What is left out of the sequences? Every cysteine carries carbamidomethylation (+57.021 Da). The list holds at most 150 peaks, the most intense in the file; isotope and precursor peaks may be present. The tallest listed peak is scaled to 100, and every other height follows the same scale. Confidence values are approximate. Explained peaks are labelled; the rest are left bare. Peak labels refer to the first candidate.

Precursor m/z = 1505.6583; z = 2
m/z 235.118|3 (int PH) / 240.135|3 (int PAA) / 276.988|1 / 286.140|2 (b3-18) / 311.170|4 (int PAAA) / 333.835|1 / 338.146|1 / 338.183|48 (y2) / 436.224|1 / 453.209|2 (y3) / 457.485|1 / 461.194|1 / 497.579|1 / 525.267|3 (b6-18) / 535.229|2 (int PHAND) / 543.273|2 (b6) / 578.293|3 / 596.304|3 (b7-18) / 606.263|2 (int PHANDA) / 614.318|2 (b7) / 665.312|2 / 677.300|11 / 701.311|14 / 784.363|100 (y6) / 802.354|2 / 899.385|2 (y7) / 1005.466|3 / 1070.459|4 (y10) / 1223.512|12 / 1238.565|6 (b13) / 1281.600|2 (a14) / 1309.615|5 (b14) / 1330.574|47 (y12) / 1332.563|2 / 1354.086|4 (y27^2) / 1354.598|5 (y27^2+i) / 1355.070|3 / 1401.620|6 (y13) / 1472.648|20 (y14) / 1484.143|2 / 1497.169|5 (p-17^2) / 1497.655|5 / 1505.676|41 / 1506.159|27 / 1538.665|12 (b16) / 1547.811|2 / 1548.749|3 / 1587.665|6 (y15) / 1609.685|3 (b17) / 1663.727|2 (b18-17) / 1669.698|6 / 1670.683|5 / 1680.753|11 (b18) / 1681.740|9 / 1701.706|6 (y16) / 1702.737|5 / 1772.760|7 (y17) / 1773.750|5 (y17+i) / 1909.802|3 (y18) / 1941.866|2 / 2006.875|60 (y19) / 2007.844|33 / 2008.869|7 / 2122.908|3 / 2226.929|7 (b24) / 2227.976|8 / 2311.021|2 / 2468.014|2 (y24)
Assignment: TTTPAAASSTDPHANDAAPYGGGDPYADYR (confident)
PTMs: none; Mass error: +0.3 ppm; Bond coverage: 16 of 29; Species: Streptomyces rimosus; Order not fixed by the main ion series: P4-A6, S8-D11, P19-Y20, P25-A27, Y29-R30

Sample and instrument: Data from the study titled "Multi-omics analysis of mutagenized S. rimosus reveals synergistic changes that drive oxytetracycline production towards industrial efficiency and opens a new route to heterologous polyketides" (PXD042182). Organism of origin: Streptomyces rimosus subsp. rimosus. The sample: material: cells. Protease for the digest: trypsin. The instrument used was Q Exactive HF. Processing: isotope clusters collapsed and converted to charge 1; other peaks left as measured.